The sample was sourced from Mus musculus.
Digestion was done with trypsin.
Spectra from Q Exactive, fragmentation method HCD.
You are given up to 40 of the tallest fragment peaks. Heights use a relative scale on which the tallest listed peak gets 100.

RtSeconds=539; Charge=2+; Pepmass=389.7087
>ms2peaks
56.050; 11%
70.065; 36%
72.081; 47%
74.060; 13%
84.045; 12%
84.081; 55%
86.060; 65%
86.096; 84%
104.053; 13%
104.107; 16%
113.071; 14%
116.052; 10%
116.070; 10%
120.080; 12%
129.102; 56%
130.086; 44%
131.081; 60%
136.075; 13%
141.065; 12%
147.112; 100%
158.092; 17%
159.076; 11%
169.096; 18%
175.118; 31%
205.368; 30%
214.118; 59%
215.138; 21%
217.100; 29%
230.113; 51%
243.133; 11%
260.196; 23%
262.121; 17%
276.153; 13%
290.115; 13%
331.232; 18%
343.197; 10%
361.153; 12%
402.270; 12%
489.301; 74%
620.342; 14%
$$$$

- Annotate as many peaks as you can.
  147.11 y1, 260.20 y2, 331.23 y3, 402.27 y4, 489.30 y5, 620.34 y6, 159.08 b1, 290.12 b2, 129.10 y1-18, 130.09 y1-17, 131.08 a1, 262.12 a2, 230.11 int. SAA, 343.20 int. SAAL, 361.15 int. MSAA, 74.06 imm(T), 84.08 imm(K-17), 86.10 imm(L/I), 104.05 imm(M)

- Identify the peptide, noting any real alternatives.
  (+57.02)-TMSAALK
Chance of being right: 85%
Lower-ranked matches: n/a

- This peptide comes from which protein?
  Lipoamide acyltransferase component of branched-chain alpha-keto acid dehydrogenase complex, mitochondrial (Dbt, P53395), residues 266 to 272.

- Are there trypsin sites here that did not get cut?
  No.